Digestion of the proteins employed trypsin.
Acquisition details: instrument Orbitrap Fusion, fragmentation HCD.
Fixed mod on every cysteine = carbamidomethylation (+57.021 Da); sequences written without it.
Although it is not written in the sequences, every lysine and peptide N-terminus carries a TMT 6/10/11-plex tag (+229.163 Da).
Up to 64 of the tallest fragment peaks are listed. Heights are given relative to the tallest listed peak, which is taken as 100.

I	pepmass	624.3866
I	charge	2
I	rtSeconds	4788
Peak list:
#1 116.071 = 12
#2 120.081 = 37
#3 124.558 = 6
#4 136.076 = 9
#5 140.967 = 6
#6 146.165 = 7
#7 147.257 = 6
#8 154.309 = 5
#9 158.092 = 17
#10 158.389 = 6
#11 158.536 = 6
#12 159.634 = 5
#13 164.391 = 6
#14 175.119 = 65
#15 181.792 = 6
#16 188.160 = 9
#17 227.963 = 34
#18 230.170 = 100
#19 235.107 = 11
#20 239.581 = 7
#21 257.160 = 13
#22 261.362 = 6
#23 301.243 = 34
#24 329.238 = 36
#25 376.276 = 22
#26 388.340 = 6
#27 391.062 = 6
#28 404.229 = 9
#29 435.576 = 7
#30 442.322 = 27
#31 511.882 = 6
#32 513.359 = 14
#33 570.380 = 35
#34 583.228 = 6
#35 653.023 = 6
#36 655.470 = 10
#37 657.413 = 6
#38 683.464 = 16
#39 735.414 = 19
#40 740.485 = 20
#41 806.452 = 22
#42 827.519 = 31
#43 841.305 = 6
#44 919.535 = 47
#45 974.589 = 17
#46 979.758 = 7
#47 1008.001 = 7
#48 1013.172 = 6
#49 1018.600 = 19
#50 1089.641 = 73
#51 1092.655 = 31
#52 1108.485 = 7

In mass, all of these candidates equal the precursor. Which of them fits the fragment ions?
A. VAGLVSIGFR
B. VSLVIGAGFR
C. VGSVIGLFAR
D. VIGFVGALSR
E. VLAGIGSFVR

E.

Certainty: very strong, 99%
What each peak is: y1 175.119, y7 735.414, y8 806.452, y9 919.535, b1 329.238, b2 442.322, b3 513.359, b4 570.380, b5 683.464, b6 740.485, b7 827.519, b8 974.589, y1-NH3 158.092, y2-NH3 257.160, y3-NH3 404.229, a1 301.243, a5 655.470, internal-SF 235.107, immonium F 120.081, cleaved tag 230.170